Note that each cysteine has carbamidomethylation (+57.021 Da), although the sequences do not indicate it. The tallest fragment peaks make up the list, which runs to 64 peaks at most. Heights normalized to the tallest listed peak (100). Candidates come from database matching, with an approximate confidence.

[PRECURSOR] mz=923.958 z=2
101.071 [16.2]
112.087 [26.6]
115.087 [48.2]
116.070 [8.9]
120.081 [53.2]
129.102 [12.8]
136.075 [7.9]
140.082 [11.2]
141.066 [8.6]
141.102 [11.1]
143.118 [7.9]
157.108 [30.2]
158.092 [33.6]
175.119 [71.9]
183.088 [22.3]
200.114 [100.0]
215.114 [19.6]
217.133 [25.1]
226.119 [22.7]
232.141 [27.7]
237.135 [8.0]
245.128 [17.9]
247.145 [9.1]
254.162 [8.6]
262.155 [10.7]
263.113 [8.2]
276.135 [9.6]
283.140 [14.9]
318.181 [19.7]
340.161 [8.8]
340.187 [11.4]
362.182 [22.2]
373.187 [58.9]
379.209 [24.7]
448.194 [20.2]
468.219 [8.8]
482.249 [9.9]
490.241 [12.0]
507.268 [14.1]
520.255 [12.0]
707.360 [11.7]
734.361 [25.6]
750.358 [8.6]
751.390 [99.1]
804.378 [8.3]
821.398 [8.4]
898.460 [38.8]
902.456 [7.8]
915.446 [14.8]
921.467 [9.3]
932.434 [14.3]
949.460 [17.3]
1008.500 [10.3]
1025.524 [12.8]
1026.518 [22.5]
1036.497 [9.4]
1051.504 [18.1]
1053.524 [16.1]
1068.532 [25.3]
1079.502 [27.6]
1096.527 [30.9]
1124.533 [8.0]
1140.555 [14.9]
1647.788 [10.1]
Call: [+43.0058]-RPAGGPQNQFPFQFGR
Estimated confidence: high
Explained intensity: 75% | Taxon: Homo sapiens | Neutral mass: 1845.901 Da | Stretches of unproven order: P2-G5, P6-Q7, P11-F12
Ion assignments:
| m/z | ion |
|---|---|
| 175.12 | y1 |
| 232.14 | y2 |
| 379.21 | y3 |
| 507.27 | y4 |
| 751.39 | y6 |
| 898.46 | y7 |
| 1026.52 | y8 |
| 1140.56 | y9 |
| 200.11 | b1 |
| 482.25 | b5 |
| 707.36 | b7 |
| 821.40 | b8 |
| 949.46 | b9 |
| 1096.53 | b10 |
| 157.11 | y1-H2O |
| 158.09 | y1-NH3 |
| 215.11 | y2-NH3 |
| 362.18 | y3-NH3 |
| 490.24 | y4-NH3 |
| 734.36 | y6-NH3 |
| 804.38 | b8-NH3 |
| 932.43 | b9-NH3 |
| 1079.50 | b10-NH3 |
| 921.47 | a9 |
| 1068.53 | a10 |
| 915.45 | prec-NH3++ |
| 217.13 | int(FP-CO) |
| 226.12 | int(PQ) |
| 245.13 | int(FP) |
| 276.14 | int(QF) |
| 283.14 | int(GPQ) |
| 340.16 | int(PQN) |
| 373.19 | int(QFP) |
| 468.22 | int(PQNQ) |
| 520.26 | int(QFPF) |
| 101.07 | imm Q |
| 112.09 | imm R-NH3 |
| 120.08 | imm F |

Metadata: The origin of the sample is Homo sapiens. Sample conditions: clinical group: histologically normal; time: adult; material: monocytes; extract: basic reversed-phase peptide fractionation; method: basic reversed-phase fractionation, LTQ Orbitrap Velos; fraction: 14. Cleaved with trypsin. Fragmentation = HCD.